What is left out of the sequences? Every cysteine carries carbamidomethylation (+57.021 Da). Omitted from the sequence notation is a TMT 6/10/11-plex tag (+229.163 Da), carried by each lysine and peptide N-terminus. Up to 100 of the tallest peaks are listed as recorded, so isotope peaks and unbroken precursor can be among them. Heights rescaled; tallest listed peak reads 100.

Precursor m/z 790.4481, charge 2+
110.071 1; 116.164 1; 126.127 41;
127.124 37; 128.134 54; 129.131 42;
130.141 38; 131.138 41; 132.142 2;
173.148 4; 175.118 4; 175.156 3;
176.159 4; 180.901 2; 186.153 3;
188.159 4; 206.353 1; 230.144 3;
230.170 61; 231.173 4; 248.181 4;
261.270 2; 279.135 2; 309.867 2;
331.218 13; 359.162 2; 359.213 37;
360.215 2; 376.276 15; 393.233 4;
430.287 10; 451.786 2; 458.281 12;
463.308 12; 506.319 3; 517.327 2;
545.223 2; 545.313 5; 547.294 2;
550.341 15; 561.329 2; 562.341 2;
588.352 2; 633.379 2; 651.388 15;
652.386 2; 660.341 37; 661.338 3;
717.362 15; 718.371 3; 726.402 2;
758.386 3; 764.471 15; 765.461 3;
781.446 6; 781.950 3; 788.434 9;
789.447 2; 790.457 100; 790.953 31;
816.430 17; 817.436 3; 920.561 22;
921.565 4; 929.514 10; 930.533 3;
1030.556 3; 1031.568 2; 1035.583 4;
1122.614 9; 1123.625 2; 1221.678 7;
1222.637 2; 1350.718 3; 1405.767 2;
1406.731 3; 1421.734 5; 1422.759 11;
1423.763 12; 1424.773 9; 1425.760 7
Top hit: EVSDGVLTSSK (0.99)
PTMs: only the fixed ones
Molecular formula: C62[13C]8H120N14[15N]2O24
Error: -3.4 ppm
Explained intensity: 71%
Protein: Perilipin-2 (Plin2, P43883)
Labelled peaks: 126.127 = tag reporter | 127.124 = tag reporter | 128.134 = tag reporter | 129.131 = tag reporter | 130.141 = tag reporter | 131.138 = tag reporter | 132.142 = tag reporter isotope | 230.170 = intact tag | 231.173 = intact tag isotope | 331.218 = a1 | 359.213 = b1 | 360.215 = b1 isotope | 376.276 = y1 | 430.287 = a2 | 458.281 = b2 | 463.308 = y2 | 545.313 = b3 | 550.341 = y3 | 633.379 = y4-H2O | 651.388 = y4 | 652.386 = y4 isotope | 660.341 = b4 | 661.338 = b4 isotope | 717.362 = b5 | 718.371 = b5 isotope | 764.471 = y5 | 781.446 = prec-H2O²⁺ | 781.950 = prec-H2O²⁺ isotope | 788.434 = a6 | 816.430 = b6 | 817.436 = b6 isotope | 920.561 = y7 | 921.565 = y7 isotope | 929.514 = b7 | 1030.556 = b8 | 1031.568 = b8 isotope | 1035.583 = y8 | 1122.614 = y9 | 1123.625 = y9 isotope | 1221.678 = y10

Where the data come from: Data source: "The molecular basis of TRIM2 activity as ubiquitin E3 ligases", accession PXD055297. The study's record names Homo sapiens and Mus musculus. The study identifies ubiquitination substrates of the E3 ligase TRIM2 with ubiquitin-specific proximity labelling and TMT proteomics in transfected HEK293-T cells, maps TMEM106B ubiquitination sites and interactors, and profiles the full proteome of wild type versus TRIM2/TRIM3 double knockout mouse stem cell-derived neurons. Recorded for this sample: method: TMT isobaric labelling, high pH reversed-phase fractionation, nanoLC-MS/MS DDA; fraction: fraction 10. Proteins were digested with trypsin. Fragmentation technique: HCD.